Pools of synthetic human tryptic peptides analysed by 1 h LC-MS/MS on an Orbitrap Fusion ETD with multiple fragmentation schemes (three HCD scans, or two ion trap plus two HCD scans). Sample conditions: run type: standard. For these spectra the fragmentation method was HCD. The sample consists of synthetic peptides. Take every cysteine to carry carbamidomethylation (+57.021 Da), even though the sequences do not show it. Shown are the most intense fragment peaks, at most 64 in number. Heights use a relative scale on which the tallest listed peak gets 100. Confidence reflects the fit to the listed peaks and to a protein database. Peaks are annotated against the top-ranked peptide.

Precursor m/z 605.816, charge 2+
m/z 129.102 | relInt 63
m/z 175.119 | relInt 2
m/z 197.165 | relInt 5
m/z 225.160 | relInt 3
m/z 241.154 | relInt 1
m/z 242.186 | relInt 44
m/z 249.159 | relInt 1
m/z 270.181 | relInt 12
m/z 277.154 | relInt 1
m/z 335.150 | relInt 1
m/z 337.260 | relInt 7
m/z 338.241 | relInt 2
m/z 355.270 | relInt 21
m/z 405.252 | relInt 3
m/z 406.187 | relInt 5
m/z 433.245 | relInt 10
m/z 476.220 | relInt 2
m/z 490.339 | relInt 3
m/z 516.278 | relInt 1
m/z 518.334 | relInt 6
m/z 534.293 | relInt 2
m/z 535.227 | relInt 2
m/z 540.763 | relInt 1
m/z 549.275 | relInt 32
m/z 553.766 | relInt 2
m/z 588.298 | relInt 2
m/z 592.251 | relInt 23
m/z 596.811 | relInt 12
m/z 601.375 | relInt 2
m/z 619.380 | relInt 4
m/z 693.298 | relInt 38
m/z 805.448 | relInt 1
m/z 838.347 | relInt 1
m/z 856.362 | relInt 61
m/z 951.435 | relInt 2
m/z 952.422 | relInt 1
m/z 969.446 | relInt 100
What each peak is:
175.119,y1 +R
335.150,y2 +C
406.187,y3 +A
535.227,y4 +E
592.251,y5 +G
693.298,y6 +T
856.362,y7 +Y
969.446,y8 +L
549.275,y9++ +K
242.186,b2 +LK
355.270,b3 +L
518.334,b4 +Y
619.380,b5 +T
805.448,b7 +GE
838.347,y7-H2O
951.435,y8-H2O
952.422,y8-NH3
476.220,y8-H2O++
540.763,y9-NH3++
225.160,b2-NH3
337.260,b3-H2O
338.241,b3-NH3
601.375,b5-H2O
490.339,a4
596.811,p-H2O++
249.159,int. LY-CO
277.154,int. LY
405.252,int. KLY
Best candidate: LKLYTGEACR
Match probability: 99%
PTMs: only the fixed ones | Calculated mass: 1209.6176 Da | Intensity explained: 79% | Observed mass: 1209.617 Da | Residues whose order the peaks leave open: none